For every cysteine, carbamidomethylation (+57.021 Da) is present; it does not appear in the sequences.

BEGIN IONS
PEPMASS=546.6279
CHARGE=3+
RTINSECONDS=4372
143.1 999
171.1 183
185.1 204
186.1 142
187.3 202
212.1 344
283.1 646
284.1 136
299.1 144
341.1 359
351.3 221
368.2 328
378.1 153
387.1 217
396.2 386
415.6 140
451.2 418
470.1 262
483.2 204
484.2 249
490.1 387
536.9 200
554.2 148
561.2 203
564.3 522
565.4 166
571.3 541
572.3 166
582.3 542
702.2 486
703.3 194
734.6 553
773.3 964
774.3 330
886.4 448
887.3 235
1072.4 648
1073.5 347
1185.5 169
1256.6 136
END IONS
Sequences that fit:
1) GLPNAISVIAMTEHGK - 99%
Modified residues: none; Elemental formula: C71H120N20O22S; Error: +0.7 ppm; Explained intensity: 65%; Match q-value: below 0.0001; Organism: Filifactor alocis; Observed mass: 1636.862 Da
Explained peaks: a2 at 143.1, b2 at 171.1, y3 at 341.1, y7++ at 387.1, y11+++ at 396.2, y4 at 470.1, y9-H2O++ or y14-H2O+++ at 484.2, y14+++ at 490.1, y10++ at 536.9, y5-NH3 at 554.2, y5 at 571.3, y5 13C at 572.3, y6 at 702.2, y6 13C at 703.3, y14++ at 734.6, y7 at 773.3, y7 13C at 774.3, y8 at 886.4, y8 13C at 887.3, y10 at 1072.4, y10 13C at 1073.5, y11 at 1185.5, y12 at 1256.6

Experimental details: Sample origin: Filifactor alocis. Sample conditions: material: cells; medium: fastidious anaerobe agar; time: 3 days; extract: tryptic digest (PreOmics iST). Protease for the digest: trypsin. Peptides were fragmented with HCD and the spectra were recorded on Orbitrap Fusion. Fragments were measured at unit resolution, so match them within 0.5 m/z.